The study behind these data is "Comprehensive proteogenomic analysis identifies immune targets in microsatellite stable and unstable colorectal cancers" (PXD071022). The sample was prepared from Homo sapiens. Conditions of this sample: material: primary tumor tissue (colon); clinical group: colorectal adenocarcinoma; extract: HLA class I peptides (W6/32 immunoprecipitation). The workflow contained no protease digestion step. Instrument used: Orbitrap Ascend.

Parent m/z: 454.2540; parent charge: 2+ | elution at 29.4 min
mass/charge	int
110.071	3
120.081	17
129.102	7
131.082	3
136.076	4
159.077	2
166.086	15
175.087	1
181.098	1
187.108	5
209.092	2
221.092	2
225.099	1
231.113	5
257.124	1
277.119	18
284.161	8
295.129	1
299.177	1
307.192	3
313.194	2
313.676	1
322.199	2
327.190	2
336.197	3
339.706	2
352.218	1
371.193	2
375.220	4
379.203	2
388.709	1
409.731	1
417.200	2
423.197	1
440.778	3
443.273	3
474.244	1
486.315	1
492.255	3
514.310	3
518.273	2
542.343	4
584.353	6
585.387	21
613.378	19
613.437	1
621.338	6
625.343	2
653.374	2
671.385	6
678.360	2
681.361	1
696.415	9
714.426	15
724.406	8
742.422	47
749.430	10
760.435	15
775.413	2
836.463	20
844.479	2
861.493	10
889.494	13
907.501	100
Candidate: ASKRAVEF
Probability correct: 0.99
PTMs: none
Formula: C40H66N12O12
Calculated monoisotopic mass: 906.4923 Da
Share of listed intensity explained: 68%
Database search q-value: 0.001
Source protein: Ras-related protein Rab-5C (RAB5C, P51148)
Order not fixed by the main ion series: none
Marked peaks: 120.081 immonium F, 131.082 a2, 159.077 b2, 166.086 y1, 277.119 y2-H2O, 295.129 y2, 307.192 b6^2, 375.220 y6^2, 409.731 y7-H2O^2, 443.273 b4, 486.315 a5, 514.310 b5, 585.387 a6, 613.378 b6, 621.338 y5, 714.426 a7, 724.406 b7-H2O, 742.422 b7, 749.430 y6, 836.463 y7, 907.501 p
Likely also present: MPVAHSPPA [z=2] - 187.108 y2, 284.161 y3, 371.193 y4, 678.360 y7, 775.413 y8